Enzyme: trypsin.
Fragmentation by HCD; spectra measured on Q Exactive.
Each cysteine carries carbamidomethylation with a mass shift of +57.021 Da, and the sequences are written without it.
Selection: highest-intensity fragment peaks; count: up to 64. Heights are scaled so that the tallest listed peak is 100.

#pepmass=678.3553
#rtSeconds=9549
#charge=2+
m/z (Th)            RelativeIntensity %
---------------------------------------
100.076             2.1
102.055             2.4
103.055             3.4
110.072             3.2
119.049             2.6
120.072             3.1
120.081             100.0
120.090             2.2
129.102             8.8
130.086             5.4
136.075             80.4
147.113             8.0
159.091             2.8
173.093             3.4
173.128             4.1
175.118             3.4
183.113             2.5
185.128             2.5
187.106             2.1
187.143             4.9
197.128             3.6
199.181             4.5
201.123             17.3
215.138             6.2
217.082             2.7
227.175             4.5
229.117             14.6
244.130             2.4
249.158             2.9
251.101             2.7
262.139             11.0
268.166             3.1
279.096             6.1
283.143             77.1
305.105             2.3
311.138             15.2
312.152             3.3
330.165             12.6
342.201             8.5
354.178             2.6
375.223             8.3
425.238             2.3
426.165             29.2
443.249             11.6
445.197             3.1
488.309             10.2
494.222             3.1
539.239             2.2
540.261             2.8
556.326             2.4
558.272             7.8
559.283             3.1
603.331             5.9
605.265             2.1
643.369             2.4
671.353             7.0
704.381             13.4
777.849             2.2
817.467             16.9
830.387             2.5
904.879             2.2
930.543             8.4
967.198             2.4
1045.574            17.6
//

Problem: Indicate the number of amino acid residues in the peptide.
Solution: Residues: 11.

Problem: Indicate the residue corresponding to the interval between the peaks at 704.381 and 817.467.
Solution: That is a gap of 113.086, so it matches leucine or isoleucine (L/I) (residue mass 113.084).

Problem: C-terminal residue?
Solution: It is lysine (K).

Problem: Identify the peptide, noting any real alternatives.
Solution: FYDIITDLLDK (confident, 99%)

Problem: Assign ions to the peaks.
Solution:
y1: 147.113
y2: 262.139
y3: 375.223
y4: 488.309
y5: 603.331
y6: 704.381
y7: 817.467
y8: 930.543
y9: 1045.574
b2: 311.138
b3: 426.165
y1-H2O: 129.102
y1-NH3: 130.086
y2-H2O: 244.130
a2: 283.143
internal-IT-CO: 187.143
internal-IT-H2O: 197.128
internal-II-CO: 199.181
internal-DI-CO: 201.123
internal-IT: 215.138
internal-TD: 217.082
internal-II: 227.175
internal-DI: 229.117
internal-YD-CO: 251.101
internal-YD: 279.096
internal-ITD-H2O: 312.152
internal-ITD: 330.165
internal-DII: 342.201
internal-DIIT: 443.249
imm F: 120.081
imm Y: 136.075

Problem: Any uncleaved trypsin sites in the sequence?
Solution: None.

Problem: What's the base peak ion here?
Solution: The peak at m/z 120.081 is the ion imm F, which here means the immonium ion of phenylalanine.